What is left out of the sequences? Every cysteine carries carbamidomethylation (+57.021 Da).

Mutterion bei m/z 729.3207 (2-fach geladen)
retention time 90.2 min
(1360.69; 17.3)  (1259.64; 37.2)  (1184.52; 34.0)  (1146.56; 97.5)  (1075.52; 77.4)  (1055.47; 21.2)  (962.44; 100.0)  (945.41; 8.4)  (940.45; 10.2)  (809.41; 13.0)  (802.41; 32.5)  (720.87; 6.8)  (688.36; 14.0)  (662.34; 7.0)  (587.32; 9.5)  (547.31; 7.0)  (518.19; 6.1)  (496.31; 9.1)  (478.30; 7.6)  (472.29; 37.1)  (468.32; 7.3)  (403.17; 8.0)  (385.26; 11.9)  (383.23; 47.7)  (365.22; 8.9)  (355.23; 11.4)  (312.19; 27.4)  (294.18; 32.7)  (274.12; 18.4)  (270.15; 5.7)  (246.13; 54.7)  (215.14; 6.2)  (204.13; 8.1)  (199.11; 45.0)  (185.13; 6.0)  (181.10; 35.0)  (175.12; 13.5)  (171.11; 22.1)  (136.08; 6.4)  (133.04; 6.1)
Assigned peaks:
ion	m/z
a1	133.04
y2	204.13
a2	246.13
b2	274.12
b3	403.17
b4	518.19
y5	547.31
y6	662.34
y7	809.41
y8	940.45
y9	1055.47
y10	1184.52
Proposed peptide: CLEDMFDTLEGK (99%)
Calculated mass: 1456.6214 Da | Mass error: +3.7 ppm | Share of listed intensity explained: 21% | Bonds covered: 7 of 11 | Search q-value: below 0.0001 | Organism: Cricetulus griseus | Stretches of unproven order: C1-L2, T8-E10, G11-K12

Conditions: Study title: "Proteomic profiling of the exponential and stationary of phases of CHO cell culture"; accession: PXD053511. Taxon: Cricetulus griseus. Conditions of this sample: strain: CHO-K1GS (non-antibody producing); material: cell pellet; medium: CD FortiCHO with 4 mM L-glutamine; treatment: cycloheximide before harvest; dose: 100 µg/ml for 5 min; time: 96 h (exponential phase). The protease here was trypsin. Precursors were fragmented using HCD; instrument: Orbitrap Eclipse.